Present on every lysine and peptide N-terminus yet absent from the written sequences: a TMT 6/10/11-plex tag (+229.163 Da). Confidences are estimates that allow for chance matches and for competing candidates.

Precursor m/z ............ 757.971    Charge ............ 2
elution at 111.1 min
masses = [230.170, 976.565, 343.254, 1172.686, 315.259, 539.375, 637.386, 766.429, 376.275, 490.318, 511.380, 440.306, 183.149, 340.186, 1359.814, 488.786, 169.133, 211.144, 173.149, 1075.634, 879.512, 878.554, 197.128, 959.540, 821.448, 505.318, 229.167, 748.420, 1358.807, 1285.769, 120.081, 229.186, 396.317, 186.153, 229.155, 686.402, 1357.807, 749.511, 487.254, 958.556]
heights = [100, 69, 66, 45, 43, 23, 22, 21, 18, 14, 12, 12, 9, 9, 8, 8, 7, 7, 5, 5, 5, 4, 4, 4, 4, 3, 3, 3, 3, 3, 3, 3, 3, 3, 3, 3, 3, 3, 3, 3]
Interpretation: LPVPIEFNK, probability 99%
Modified residues: only the fixed ones | Elemental formula: C67[13C]8H121N13[15N]2O17 | Calculated monoisotopic mass: 1513.9274 Da | Matched intensity: 92% | Cleavages seen: 8 of 8 | Neutral mass: 1513.927 Da | Residues whose order the peaks leave open: none
What each peak is: imm. F = 120.081; internal-PV-CO = 169.133; internal-PI-CO = 183.149; internal-PV = 197.128; internal-PI = 211.144; whole tag = 230.170; a1 = 315.259; internal-PIE = 340.186; b1 = 343.254; y1 = 376.275; b2 = 440.306; internal-PIEF = 487.254; y6++ = 488.786; y2 = 490.318; a3 = 511.380; b3 = 539.375; y3 = 637.386; y4-H2O = 748.420; b5 = 749.511; y4 = 766.429; b6 = 878.554; y5 = 879.512; y6-H2O = 958.556; y6-NH3 = 959.540; y6 = 976.565; y7 = 1075.634; y8 = 1172.686

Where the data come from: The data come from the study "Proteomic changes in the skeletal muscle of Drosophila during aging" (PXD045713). Biological source: Drosophila melanogaster. Sample details: run type: fraction series; strain: w1118; material: thorax (skeletal muscle), male; mixed conditions: age 1 week and 8 weeks; fraction: 10. Digestion was done with trypsin. The instrument was Orbitrap Fusion, and the fragmentation method was HCD.